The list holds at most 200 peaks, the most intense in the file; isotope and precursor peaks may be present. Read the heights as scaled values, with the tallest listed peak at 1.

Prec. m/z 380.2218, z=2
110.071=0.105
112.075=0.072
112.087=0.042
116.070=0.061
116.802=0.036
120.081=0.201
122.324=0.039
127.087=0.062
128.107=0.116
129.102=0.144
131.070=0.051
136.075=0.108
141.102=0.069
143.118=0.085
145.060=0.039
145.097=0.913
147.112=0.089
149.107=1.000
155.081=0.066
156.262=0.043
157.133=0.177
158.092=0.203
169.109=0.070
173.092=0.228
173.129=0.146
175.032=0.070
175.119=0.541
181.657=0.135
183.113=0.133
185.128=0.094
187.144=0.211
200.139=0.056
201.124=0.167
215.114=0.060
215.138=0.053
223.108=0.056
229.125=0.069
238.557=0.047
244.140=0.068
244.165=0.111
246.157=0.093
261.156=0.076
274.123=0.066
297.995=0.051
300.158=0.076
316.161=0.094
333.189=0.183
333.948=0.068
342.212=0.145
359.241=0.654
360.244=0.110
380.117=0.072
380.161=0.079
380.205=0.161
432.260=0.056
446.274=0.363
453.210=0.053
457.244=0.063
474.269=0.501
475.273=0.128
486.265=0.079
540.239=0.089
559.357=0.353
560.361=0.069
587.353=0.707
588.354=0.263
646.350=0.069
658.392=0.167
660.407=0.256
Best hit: TALDLAR (secure)
Modified residues: none | Molecular formula: C32H58N10O11 | Calculated monoisotopic mass: 758.4287 Da | Precursor mass error: +0.5 ppm | Intensity explained: 47% | Protein: Cullin, a subunit of E3 ubiquitin ligase (Rv3517, O53562) | Organism: Mycobacterium tuberculosis | Precursor neutral mass: 758.429 Da
Annotated peaks: imm. R-NH3 (112.087), a_2 (145.097), b_2-H2O (155.081), internal AL-CO (157.133), y_1-NH3 (158.092), b_2 (173.092), y_1 (175.119), internal AL (185.128), y_4-NH3++ (229.125), y_2 (246.157), internal ALD (300.158), y_3-NH3 (342.212), y_3 (359.241), y_3 13C (360.244), y_4-NH3 (457.244), y_4 (474.269), y_4 13C (475.273), y_5 (587.353), y_5 13C (588.354), y_6 (658.392)

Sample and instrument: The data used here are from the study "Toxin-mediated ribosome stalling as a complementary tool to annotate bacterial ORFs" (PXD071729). Species: Mycobacterium tuberculosis H37Rv. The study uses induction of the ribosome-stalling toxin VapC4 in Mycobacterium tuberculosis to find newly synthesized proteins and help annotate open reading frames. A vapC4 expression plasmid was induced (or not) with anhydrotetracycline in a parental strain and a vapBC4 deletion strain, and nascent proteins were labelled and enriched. Enzyme: trypsin. Analysis was carried out on Orbitrap Eclipse.